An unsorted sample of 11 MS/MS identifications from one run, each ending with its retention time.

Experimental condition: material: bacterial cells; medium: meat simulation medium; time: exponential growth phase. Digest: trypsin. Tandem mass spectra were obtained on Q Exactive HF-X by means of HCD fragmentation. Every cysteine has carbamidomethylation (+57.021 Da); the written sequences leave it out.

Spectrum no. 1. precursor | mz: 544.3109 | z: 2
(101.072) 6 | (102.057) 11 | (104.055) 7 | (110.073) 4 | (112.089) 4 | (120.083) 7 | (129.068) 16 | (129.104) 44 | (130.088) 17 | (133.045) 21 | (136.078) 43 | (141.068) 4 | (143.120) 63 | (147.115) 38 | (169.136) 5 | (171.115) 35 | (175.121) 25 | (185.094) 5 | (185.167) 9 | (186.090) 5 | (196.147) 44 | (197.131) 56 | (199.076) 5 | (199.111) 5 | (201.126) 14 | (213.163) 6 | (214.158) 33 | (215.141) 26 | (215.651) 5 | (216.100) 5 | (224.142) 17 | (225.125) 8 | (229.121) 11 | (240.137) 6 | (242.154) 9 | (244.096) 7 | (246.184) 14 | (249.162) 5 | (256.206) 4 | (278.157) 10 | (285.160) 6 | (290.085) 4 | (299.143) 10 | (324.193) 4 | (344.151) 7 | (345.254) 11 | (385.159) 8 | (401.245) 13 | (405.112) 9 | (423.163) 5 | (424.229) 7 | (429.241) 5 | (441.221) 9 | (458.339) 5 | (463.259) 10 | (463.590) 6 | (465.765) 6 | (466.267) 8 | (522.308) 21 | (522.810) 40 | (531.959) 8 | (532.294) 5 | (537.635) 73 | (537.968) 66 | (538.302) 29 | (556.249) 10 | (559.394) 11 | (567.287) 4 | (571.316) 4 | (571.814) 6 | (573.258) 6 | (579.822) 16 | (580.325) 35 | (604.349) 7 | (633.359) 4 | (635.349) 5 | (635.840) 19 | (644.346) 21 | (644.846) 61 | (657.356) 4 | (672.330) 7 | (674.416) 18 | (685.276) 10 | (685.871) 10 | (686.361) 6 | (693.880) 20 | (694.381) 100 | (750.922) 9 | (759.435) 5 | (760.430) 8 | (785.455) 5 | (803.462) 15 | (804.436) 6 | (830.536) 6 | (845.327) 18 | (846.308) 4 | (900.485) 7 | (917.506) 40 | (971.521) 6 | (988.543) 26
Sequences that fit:
1) VANEDTLVVK, probability 99%
Assignments: {"immonium E": 102.057, "y1-H2O": 129.104, "y1-NH3": 130.088, "a2": 143.120, "y1": 147.115, "b2": 171.115, "y2": 246.184, "b3": 285.160, "y3": 345.254, "y4": 458.339, "y5": 559.394, "y6": 674.416, "y7-H2O": 785.455, "y7": 803.462, "y8-NH3": 900.485, "y8": 917.506, "y9-NH3": 971.521, "y9": 988.543}
Recorded at 35.6 min

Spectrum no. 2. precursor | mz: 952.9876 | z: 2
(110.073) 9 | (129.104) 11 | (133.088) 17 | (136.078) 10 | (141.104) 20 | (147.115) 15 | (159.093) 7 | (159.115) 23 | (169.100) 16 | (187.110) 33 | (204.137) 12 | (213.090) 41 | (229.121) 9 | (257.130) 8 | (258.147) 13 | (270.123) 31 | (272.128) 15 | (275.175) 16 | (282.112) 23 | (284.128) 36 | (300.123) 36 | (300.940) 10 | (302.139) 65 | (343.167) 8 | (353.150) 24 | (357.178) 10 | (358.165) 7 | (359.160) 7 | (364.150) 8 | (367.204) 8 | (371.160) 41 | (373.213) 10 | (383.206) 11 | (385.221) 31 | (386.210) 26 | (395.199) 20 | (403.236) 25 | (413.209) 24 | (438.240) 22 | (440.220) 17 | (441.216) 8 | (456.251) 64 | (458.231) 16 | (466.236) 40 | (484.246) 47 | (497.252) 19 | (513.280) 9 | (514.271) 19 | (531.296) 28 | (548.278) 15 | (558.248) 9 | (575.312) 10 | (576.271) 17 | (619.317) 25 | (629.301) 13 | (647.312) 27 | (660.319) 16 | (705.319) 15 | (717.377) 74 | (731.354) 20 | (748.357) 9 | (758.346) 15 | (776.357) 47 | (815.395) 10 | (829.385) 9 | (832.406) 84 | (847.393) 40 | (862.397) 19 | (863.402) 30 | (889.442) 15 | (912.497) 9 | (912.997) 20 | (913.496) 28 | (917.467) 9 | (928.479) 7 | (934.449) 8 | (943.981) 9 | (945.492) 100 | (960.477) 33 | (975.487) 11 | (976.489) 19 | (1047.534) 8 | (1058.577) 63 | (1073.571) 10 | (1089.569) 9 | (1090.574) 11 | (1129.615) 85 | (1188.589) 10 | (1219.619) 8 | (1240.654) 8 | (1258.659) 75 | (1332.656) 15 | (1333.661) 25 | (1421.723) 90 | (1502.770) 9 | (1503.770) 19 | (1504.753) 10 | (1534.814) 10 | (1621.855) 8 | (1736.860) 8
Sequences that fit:
1) APDSLYEAIIDWQQQK, probability 99%
Assignments: {"y1-H2O": 129.104, "immonium Y": 136.078, "a2": 141.104, "y1": 147.115, "immonium W": 159.093, "b2": 169.100, "int(PD)": 213.090, "int(ID)": 229.121, "int(QQ)": 257.130, "y2-NH3": 258.147, "y2": 275.175, "int(PDS-H2O)": 282.112, "b3": 284.128, "int(PDS)": 300.123, "a4": 343.167, "b4-H2O": 353.150, "b4": 371.160, "y3-H2O": 385.221, "y3-NH3": 386.210, "y3": 403.236, "int(PDSL)": 413.209, "a5": 456.251, "b5-H2O": 466.236, "b5": 484.246, "y4-NH3": 514.271, "y4": 531.296, "int(PDSLY)": 576.271, "a6": 619.317, "b6-H2O": 629.301, "b6": 647.312, "int(PDSLYE)": 705.319, "y5": 717.377, "a7": 748.357, "b7-H2O": 758.346, "b7": 776.357, "b8-H2O": 829.385, "y6": 832.406, "b8": 847.393, "y15(2+)": 917.467, "p-H2O(2+)": 943.981, "y7": 945.492, "b9": 960.477, "y8": 1058.577, "b10": 1073.571, "y9": 1129.615, "b11": 1188.589, "y10-H2O": 1240.654, "y10": 1258.659, "y11": 1421.723, "y12": 1534.814, "y13": 1621.855, "y14": 1736.860}
Further peaks fit a co-eluting peptide: SVDVGINELIMAYNLHN (2+), giving b2 187.110, y2 270.123, b3 302.139, y3 383.206, b5 458.231, y4 497.252, y5 660.319, y6 731.354, y7 862.397, y8 975.487
Recorded at 61.7 min

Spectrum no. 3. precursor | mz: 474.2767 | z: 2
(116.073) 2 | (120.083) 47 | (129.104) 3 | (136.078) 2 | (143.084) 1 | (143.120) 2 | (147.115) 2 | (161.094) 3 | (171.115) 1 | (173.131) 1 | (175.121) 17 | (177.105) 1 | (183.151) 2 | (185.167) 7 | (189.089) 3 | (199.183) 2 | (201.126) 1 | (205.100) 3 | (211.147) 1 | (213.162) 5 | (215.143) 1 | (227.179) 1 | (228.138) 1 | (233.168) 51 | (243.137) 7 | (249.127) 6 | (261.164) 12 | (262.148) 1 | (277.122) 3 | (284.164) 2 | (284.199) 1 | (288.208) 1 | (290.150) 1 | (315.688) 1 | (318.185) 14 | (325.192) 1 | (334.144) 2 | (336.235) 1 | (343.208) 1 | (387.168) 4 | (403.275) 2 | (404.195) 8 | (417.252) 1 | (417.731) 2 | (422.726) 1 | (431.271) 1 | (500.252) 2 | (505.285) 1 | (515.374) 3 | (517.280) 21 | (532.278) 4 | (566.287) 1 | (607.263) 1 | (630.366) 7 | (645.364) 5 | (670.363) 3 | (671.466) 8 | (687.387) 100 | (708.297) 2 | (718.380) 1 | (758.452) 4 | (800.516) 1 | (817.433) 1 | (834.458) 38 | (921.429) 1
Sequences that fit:
1) IFGLINDR, probability 99%
Assignments: {"immonium F": 120.083, "int(GL-CO)": 143.120, "int(GL)": 171.115, "y1": 175.121, "int(FG-CO)": 177.105, "int(LI-CO)": 199.183, "int(FG)": 205.100, "int(LI)": 227.179, "int(IN)": 228.138, "a2": 233.168, "b2": 261.164, "int(GLI)": 284.199, "y2": 290.150, "y5(2+)": 315.688, "b3": 318.185, "y3-NH3": 387.168, "a4": 403.275, "y3": 404.195, "y7(2+)": 417.731, "b4": 431.271, "y4-NH3": 500.252, "y4": 517.280, "y5": 630.366, "y6-NH3": 670.363, "y6": 687.387, "y7-NH3": 817.433, "y7": 834.458}
Recorded at 50.0 min

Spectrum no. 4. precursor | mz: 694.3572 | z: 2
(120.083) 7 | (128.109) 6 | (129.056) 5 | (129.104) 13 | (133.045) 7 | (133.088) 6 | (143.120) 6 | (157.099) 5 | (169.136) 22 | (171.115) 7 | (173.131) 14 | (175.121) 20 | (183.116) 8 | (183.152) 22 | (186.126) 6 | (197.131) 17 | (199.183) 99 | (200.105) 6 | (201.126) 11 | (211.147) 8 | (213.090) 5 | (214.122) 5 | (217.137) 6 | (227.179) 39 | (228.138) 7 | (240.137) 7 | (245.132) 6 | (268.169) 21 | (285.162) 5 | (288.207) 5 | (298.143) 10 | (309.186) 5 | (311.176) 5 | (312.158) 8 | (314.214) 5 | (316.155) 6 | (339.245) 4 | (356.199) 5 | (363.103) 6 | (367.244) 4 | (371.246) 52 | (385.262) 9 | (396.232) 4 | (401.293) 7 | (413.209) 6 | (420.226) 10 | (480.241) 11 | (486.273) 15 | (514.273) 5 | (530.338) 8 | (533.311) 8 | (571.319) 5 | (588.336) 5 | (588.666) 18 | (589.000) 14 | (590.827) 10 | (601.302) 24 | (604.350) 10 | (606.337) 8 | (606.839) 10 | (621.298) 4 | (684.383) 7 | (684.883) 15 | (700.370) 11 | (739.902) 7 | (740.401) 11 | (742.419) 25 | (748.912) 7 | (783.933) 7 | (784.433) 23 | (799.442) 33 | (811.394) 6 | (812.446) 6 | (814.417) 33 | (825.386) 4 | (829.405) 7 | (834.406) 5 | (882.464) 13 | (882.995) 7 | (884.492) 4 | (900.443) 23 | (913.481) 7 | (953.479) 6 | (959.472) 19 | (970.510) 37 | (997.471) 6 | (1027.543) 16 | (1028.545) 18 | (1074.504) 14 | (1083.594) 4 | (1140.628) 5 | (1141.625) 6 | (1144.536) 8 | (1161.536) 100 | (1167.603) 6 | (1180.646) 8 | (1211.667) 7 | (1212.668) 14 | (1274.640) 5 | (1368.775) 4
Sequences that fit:
1) IISDCGPDELLR, probability 99%
Assignments: {"immonium C(cam)": 133.045, "y1": 175.121, "a2": 199.183, "b2": 227.179, "y2": 288.207, "int(ISD-H2O)": 298.143, "b3": 314.214, "int(ISD)": 316.155, "int(SDC)": 363.103, "y3": 401.293, "y8(2+)": 480.241, "y4": 530.338, "y6": 742.419, "y7": 799.442, "y8": 959.472, "y9": 1074.504, "y10": 1161.536}
Further peaks fit a co-eluting peptide: EKEEELAAPIGVNVDDPVR (3+), giving y3 371.246, y4 486.273, y5 601.302, y6 700.370, y7 814.417, b7 829.405, b8 900.443, y8 913.481, y9 970.510, y10 1083.594, b11 1167.603, y11 1180.646
Recorded at 47.2 min

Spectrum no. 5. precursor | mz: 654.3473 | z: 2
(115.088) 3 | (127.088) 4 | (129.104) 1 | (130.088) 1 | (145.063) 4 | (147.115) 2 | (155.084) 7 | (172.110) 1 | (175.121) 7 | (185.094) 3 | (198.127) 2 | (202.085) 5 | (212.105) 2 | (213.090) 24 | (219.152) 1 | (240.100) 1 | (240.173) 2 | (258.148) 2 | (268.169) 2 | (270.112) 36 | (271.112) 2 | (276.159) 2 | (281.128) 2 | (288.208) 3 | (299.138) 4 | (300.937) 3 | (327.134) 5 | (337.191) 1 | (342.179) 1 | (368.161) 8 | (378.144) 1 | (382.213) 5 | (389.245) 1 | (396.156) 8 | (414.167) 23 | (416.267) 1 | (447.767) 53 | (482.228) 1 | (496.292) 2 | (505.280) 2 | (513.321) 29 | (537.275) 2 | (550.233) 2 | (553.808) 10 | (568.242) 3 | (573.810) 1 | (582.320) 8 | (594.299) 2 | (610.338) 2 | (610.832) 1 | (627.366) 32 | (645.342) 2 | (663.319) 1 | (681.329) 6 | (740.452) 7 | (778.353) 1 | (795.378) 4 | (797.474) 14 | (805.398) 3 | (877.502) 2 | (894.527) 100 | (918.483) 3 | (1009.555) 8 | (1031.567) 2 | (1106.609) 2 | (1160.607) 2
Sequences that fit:
1) SGGPDPGINPQLR, probability 99%
Assignments: {"int(GP-CO)": 127.088, "b2": 145.063, "int(GP)": 155.084, "y1": 175.121, "int(PD-CO)": 185.094, "b3": 202.085, "int(NP)": 212.105, "int(PD)": 213.090, "int(PGI)": 268.169, "int(GPD)": 270.112, "b4-H2O": 281.128, "y2": 288.208, "b4": 299.138, "int(GGPD)": 327.134, "int(PGIN)": 382.213, "b5-H2O": 396.156, "b5": 414.167, "y3": 416.267, "y8(2+)": 447.767, "y4-NH3": 496.292, "y9(2+)": 505.280, "y4": 513.321, "b7-H2O": 550.233, "y10(2+)": 553.808, "b7": 568.242, "y11-NH3(2+)": 573.810, "y11(2+)": 582.320, "int(PDPGIN)": 594.299, "y5-NH3": 610.338, "y12(2+)": 610.832, "y5": 627.366, "p-H2O(2+)": 645.342, "b8-H2O": 663.319, "b8": 681.329, "y6": 740.452, "b9-NH3": 778.353, "b9": 795.378, "y7": 797.474, "y8-NH3": 877.502, "y8": 894.527, "y9": 1009.555, "y10": 1106.609}
Recorded at 37.4 min

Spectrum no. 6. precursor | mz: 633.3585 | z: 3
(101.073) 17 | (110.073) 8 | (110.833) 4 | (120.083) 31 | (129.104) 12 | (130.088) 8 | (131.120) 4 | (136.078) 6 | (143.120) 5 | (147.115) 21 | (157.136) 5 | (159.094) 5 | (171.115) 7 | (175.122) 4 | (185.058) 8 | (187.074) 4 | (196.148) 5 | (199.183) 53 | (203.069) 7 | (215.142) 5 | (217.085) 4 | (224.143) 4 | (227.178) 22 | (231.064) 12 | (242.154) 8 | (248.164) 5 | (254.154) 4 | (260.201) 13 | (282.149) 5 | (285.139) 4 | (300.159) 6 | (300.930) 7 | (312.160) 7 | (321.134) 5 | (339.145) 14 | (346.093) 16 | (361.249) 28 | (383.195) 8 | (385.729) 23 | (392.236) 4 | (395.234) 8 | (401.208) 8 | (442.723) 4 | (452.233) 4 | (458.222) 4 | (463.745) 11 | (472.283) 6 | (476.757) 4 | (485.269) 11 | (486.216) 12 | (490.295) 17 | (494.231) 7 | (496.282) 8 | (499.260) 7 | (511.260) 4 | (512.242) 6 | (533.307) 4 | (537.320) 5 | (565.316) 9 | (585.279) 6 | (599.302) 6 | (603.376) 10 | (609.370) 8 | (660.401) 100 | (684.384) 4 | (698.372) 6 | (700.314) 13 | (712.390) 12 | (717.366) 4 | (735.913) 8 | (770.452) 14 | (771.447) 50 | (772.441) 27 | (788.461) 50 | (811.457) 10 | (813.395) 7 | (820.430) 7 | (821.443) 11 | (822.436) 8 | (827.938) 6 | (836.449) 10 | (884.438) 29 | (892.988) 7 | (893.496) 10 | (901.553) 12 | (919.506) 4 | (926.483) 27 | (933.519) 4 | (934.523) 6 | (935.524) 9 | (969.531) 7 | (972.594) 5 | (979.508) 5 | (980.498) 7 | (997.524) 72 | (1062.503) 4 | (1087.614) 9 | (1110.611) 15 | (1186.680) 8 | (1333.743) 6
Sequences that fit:
1) ILSNHFVDALQGLETLK, probability 99%
Assignments: {"immonium Q": 101.073, "immonium H": 110.073, "immonium F": 120.083, "y1-H2O": 129.104, "y1-NH3": 130.088, "int(GL-CO)": 143.120, "y1": 147.115, "int(GL)": 171.115, "int(DA)": 187.074, "a2": 199.183, "int(TL)": 215.142, "b2": 227.178, "int(LQ)": 242.154, "y2": 260.201, "int(HF)": 285.139, "int(DAL)": 300.159, "int(SNH-H2O)": 321.134, "int(SNH)": 339.145, "y3": 361.249, "y7-H2O(2+)": 385.729, "int(GLET)": 401.208, "int(LSNH)": 452.233, "b8(2+)": 463.745, "y4-H2O": 472.283, "int(SNHF)": 486.216, "y4": 490.295, "b9(2+)": 499.260, "a5": 537.320, "b5": 565.316, "y5": 603.376, "y6": 660.401, "b6": 712.390, "y13(2+)": 735.913, "y7-H2O": 770.452, "y7": 788.461, "b7": 811.457, "y15-NH3(2+)": 827.938, "y15(2+)": 836.449, "y16(2+)": 892.988, "y16(2+) 13C": 893.496, "y8": 901.553, "b8": 926.483, "a9": 969.531, "y9": 972.594, "b9-H2O": 979.508, "b9-NH3": 980.498, "b9": 997.524, "y10": 1087.614, "b10": 1110.611, "y11": 1186.680, "y12": 1333.743}
Recorded at 58.0 min

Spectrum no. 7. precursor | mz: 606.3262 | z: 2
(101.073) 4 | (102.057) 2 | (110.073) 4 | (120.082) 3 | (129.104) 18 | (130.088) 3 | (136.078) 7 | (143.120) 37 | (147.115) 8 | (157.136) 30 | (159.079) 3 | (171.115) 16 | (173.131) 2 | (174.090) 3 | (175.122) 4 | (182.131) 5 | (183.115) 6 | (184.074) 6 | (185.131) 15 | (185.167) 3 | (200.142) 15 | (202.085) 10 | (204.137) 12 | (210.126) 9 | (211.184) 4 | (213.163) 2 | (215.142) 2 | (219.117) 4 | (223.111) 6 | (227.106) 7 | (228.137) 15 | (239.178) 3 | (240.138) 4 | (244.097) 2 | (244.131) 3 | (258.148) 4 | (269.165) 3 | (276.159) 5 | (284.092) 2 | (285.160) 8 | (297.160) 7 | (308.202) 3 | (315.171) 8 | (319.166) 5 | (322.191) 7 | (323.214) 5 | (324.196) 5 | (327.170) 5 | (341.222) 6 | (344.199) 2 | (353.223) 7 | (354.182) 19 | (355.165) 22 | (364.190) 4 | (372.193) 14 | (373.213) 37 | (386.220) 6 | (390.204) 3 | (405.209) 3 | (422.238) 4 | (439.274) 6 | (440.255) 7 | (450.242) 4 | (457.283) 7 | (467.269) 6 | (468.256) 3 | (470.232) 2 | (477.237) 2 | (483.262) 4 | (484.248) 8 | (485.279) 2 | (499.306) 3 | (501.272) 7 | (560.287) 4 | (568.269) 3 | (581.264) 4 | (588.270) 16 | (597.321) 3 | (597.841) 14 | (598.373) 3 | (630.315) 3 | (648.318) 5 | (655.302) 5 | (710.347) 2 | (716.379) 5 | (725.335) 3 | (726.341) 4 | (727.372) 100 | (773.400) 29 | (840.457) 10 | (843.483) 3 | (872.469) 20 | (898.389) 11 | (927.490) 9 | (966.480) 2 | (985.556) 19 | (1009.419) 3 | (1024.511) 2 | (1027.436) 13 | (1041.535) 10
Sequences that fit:
1) GINSLPEQPEK, probability 99%
Assignments: {"immonium Q": 101.073, "immonium E": 102.057, "y1-H2O": 129.104, "y1-NH3": 130.088, "a2": 143.120, "y1": 147.115, "b2": 171.115, "int(NS-CO)": 174.090, "int(NS-H2O)": 184.074, "int(NS)": 202.085, "int(PE)": 227.106, "y2-H2O": 258.148, "y2": 276.159, "b3": 285.160, "int(INS-H2O)": 297.160, "int(INS)": 315.171, "a4": 344.199, "b4-H2O": 354.182, "b4-NH3": 355.165, "y6(2+)": 364.190, "b4": 372.193, "y3": 373.213, "a5": 457.283, "b5-H2O": 467.269, "b5-NH3": 468.256, "y4-H2O": 483.262, "y4-NH3": 484.248, "b5": 485.279, "y4": 501.272, "int(PEQPE)": 581.264, "p-H2O(2+)": 597.321, "y5": 630.315, "y6-NH3": 710.347, "y6": 727.372, "y7": 840.457, "y8": 927.490, "y9-NH3": 1024.511, "y9": 1041.535}
Further peaks fit a co-eluting peptide: QVIVGGVNSPSR (2+), giving y1 175.122, b2 228.137, b3 341.222, y5 560.287, y7 716.379, y8 773.400, y9 872.469, y10 985.556
Recorded at 34.2 min

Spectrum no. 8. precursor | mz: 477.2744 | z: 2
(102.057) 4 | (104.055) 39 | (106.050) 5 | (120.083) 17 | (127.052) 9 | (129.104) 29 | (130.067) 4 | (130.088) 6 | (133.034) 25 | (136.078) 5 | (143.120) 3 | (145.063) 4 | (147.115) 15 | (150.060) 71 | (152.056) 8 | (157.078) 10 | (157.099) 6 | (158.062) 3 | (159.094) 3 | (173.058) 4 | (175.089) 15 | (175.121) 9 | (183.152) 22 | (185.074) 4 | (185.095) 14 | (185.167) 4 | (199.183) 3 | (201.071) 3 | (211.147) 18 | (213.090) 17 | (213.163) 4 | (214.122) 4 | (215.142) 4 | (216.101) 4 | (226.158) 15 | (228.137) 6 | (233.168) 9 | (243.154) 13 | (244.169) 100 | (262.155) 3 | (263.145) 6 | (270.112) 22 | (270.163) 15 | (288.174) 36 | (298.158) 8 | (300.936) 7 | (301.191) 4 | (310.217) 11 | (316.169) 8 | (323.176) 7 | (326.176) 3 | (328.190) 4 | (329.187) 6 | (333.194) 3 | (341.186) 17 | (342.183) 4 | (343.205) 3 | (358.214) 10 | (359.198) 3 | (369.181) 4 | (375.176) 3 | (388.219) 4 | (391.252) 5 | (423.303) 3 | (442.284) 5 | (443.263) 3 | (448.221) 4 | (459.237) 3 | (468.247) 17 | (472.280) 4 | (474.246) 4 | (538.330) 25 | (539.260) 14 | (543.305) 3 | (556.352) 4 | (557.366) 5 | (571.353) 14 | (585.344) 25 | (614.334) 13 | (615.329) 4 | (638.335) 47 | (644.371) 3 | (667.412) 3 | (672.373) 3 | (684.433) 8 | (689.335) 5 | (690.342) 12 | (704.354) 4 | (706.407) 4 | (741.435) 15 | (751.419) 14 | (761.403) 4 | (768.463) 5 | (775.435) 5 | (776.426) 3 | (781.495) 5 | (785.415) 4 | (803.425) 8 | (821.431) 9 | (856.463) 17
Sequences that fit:
1) GDPIVLDPK, probability 99%
Assignments: {"y1-H2O": 129.104, "y1-NH3": 130.088, "a2": 145.063, "y1": 147.115, "b2": 173.058, "y2-H2O": 226.158, "y2": 244.169, "b3": 270.112, "y3-H2O": 341.186, "y3": 359.198, "y7(2+)": 391.252, "y4": 472.280, "y5": 571.353, "y6-NH3": 667.412, "y6": 684.433, "y7": 781.495}
Recorded at 40.3 min

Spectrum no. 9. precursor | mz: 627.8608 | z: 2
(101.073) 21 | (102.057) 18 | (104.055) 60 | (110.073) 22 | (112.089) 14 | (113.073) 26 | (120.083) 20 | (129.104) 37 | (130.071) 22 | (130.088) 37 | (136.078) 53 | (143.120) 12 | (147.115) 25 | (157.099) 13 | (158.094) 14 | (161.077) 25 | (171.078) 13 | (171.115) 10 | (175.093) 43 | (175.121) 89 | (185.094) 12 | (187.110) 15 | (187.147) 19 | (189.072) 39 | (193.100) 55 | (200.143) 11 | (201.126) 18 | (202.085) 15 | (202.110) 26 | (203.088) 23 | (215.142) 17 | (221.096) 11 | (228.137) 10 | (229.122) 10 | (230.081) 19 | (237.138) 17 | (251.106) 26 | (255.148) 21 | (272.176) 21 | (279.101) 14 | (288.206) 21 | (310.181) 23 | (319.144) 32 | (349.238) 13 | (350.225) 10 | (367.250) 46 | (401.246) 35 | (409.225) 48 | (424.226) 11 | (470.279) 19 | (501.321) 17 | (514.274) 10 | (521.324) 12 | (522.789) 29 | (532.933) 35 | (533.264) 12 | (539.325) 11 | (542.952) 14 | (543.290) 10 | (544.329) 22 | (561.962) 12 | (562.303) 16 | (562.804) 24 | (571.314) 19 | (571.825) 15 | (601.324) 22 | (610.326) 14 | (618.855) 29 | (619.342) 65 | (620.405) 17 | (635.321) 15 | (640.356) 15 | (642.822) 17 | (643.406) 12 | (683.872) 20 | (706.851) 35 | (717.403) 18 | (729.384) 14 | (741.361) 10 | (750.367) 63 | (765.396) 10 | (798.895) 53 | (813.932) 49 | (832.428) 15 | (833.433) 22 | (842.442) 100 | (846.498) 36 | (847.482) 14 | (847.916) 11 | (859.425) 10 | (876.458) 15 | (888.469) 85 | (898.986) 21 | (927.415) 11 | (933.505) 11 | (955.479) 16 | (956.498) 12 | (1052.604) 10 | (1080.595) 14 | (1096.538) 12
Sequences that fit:
1) IPRPGVPESFR, probability 99%
Assignments: {"immonium E": 102.057, "immonium R-NH3": 112.089, "immonium F": 120.083, "y1-NH3": 158.094, "y1": 175.121, "b3-H2O": 349.238, "b3-NH3": 350.225, "b3": 367.250, "y3": 409.225, "y9-NH3(2+)": 514.274, "b5": 521.324, "y9(2+)": 522.789, "y10-H2O(2+)": 562.303, "y10-NH3(2+)": 562.804, "y10(2+)": 571.314, "p-H2O(2+)": 618.855, "p-NH3(2+)": 619.342, "y5": 635.321, "b8": 846.498, "y8": 888.469, "a10": 1052.604, "b10": 1080.595}
Further peaks fit a co-eluting peptide: RLEAMQESTDSEVQVR (3+), giving b4 470.279, y4 501.321, b6 729.384, y7 832.428
Recorded at 37.9 min

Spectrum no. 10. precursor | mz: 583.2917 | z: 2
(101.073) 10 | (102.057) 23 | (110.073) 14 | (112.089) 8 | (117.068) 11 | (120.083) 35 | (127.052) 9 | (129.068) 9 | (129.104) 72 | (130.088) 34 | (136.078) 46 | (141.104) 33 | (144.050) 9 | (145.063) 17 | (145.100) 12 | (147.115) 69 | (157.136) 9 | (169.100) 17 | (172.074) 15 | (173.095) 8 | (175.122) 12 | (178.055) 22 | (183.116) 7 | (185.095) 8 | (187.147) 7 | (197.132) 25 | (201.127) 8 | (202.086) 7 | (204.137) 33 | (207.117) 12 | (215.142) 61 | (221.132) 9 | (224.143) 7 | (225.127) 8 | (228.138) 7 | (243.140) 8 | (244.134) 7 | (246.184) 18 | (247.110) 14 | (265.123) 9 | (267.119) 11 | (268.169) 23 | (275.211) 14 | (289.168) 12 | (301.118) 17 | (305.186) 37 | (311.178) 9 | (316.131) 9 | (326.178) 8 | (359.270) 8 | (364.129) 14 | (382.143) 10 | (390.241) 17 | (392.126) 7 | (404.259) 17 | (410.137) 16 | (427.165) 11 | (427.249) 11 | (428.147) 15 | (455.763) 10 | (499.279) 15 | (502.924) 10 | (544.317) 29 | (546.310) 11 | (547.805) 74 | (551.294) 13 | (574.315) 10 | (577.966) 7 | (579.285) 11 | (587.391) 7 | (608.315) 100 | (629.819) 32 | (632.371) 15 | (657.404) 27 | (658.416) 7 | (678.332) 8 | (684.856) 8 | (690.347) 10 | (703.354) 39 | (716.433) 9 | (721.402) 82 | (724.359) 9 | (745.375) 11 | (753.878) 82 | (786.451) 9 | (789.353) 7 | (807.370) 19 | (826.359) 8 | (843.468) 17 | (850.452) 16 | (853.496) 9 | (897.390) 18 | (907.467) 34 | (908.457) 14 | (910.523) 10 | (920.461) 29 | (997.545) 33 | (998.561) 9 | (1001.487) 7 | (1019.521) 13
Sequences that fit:
1) GSNGELGM[Oxidation]VTGK, probability 90%
Assignments: {"immonium E": 102.057, "a2": 117.068, "b2-H2O": 127.052, "y1-H2O": 129.104, "y1-NH3": 130.088, "b2": 145.063, "y1": 147.115, "y2": 204.137, "int(NGE)": 301.118, "y3": 305.186, "b4": 316.131, "y4": 404.259, "b5-H2O": 427.165, "b5-NH3": 428.147, "y6-CH4SO": 544.317, "y5": 551.294, "y6": 608.315, "y7-CH4SO": 657.404, "y7": 721.402, "y8-CH4SO": 786.451, "y9-CH4SO": 843.468, "y8": 850.452, "y9": 907.467}
Further peaks fit a co-eluting peptide: APSGHEVELVK (2+), giving b2 169.100, y2 246.184, y3 359.270, b7 678.332, y6 716.433, b8 807.370, y7 853.496, b9 920.461, y9 997.545
Recorded at 31.3 min

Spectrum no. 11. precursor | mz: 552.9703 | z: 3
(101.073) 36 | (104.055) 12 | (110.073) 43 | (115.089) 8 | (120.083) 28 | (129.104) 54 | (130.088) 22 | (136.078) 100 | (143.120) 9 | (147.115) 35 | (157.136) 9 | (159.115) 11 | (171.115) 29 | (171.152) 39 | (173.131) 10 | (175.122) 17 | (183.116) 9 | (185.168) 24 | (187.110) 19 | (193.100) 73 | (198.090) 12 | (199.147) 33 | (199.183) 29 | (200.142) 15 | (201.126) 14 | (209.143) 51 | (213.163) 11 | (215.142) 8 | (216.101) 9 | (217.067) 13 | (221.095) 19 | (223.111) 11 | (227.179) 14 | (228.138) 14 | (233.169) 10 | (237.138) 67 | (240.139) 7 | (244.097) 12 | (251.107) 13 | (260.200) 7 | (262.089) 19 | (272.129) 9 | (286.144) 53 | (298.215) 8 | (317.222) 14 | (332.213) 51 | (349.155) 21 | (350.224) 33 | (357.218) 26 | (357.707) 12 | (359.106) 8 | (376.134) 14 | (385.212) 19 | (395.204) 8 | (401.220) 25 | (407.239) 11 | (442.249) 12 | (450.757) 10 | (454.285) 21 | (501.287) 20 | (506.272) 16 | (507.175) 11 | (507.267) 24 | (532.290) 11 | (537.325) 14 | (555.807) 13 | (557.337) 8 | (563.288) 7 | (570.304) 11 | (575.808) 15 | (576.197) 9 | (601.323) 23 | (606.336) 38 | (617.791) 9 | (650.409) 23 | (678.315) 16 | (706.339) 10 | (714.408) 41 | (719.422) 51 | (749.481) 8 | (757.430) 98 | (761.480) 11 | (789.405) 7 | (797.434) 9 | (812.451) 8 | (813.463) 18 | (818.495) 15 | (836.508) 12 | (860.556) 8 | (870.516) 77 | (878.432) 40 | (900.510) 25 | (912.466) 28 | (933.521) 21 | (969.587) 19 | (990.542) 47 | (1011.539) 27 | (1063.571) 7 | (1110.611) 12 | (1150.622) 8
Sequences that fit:
1) GYQVVVVDNLQTGHK, probability 99%
Assignments: {"immonium Q": 101.073, "immonium H": 110.073, "y1-H2O": 129.104, "y1-NH3": 130.088, "immonium Y": 136.078, "y1": 147.115, "a2": 193.100, "b2": 221.095, "b3": 349.155, "y4": 442.249, "y9(2+)": 506.272, "y10(2+)": 555.807, "y5": 570.304, "y7": 797.434, "y8": 912.466, "y9": 1011.539, "y10": 1110.611}
Further peaks fit a co-eluting peptide: M[Oxidation]NNMSYSVLM[Oxidation]HGLK (3+), giving y2 260.200, b2 262.089, y3 317.222, b3 376.134, y4 454.285, b4 507.175, y5 601.323, y6 714.408, y8 900.510, y9 1063.571
Recorded at 41.8 min